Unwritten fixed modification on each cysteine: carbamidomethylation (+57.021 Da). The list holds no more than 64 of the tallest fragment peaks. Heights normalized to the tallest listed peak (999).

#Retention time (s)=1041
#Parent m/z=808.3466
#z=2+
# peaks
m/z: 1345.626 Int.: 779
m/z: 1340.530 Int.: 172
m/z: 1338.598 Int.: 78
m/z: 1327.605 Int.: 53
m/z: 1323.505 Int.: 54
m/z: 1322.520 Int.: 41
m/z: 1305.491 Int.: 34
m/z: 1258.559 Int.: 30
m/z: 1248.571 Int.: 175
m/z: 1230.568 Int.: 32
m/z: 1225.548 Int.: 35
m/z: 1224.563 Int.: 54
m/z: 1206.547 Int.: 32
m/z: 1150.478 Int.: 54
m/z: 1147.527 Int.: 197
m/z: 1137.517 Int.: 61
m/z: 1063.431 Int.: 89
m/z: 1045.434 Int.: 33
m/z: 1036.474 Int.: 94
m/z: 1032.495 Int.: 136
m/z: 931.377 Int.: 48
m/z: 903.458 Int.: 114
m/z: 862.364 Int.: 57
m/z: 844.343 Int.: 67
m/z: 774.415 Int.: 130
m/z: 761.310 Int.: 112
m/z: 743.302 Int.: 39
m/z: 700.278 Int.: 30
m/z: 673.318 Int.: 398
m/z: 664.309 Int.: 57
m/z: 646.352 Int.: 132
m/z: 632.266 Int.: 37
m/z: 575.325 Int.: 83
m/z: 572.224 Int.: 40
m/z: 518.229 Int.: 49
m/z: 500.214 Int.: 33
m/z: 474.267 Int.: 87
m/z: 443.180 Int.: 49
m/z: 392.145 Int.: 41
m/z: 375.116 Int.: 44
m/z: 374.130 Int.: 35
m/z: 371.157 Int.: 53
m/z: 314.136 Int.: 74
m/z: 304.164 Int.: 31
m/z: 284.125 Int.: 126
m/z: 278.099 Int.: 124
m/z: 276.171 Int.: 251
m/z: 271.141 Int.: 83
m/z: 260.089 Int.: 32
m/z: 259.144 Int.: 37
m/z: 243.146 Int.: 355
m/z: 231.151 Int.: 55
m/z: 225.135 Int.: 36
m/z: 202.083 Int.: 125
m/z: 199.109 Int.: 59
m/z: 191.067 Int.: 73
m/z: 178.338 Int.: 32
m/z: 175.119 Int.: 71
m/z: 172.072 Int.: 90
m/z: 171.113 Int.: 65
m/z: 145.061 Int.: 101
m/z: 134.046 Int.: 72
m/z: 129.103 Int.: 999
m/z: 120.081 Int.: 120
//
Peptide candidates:
  FKPGESFGGETSNSGD	0.90
Modifications: none; Chemical formula: C68H98N18O28; Mass error: -0.7 ppm; Share of listed intensity explained: 24%; Bond coverage: 7 of 15; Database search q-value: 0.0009; Specificity: one end was not made by the enzyme; Residues the ladder does not order: F1-K2, P3-E10
Peak annotations: {"y1": 134.046, "y2": 191.067, "y3": 278.099, "y4": 392.145, "y14": 1340.530, "b2": 276.171, "b10": 1036.474, "b11": 1137.517, "b12": 1224.563, "b13": 1338.598, "y3-H2O": 260.089, "y4-H2O": 374.130, "y4-NH3": 375.116, "y14-H2O": 1322.520, "y14-NH3": 1323.505, "b2-NH3": 259.144, "b12-H2O": 1206.547, "internal PGE": 284.125, "internal PGES": 371.157, "internal PGESF": 518.229, "imm(F)": 120.081}

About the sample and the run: The sample was prepared from Homo sapiens. Sample details: material: sperm; extract: acid-extracted protamines, gel bands of protamine 1 and 2. The protease here was trypsin. The instrument used was Orbitrap Fusion Lumos.